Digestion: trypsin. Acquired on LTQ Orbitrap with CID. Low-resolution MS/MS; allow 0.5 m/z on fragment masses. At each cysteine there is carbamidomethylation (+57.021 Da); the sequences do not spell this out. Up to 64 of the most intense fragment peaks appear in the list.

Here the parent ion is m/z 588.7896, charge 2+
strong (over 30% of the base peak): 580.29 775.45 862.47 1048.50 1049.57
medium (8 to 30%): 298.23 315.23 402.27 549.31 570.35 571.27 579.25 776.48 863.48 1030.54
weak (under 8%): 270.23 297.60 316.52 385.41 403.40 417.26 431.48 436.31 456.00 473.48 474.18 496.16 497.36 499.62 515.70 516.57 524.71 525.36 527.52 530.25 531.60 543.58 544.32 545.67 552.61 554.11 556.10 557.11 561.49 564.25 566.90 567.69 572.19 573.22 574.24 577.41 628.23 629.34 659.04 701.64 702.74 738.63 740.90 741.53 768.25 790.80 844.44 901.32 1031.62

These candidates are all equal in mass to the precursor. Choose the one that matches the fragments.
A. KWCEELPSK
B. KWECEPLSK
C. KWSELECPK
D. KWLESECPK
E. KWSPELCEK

The answer is E. The number of matched b and y ions is 9 for A, 8 for B, 10 for C, 8 for D and 15 for E.

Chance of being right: 99%
Identified fragments:
  436.31 y3
  549.31 y4
  775.45 y6
  862.47 y7
  1048.50 y8
  315.23 b2
  402.27 b3
  741.53 b6
  1030.54 b8
  844.44 y7-H2O
  298.23 b2-NH3
  403.40 b3 iso1
  776.48 y6 iso1
  863.48 y7 iso1
  1031.62 b8 iso1
  1049.57 y8 iso1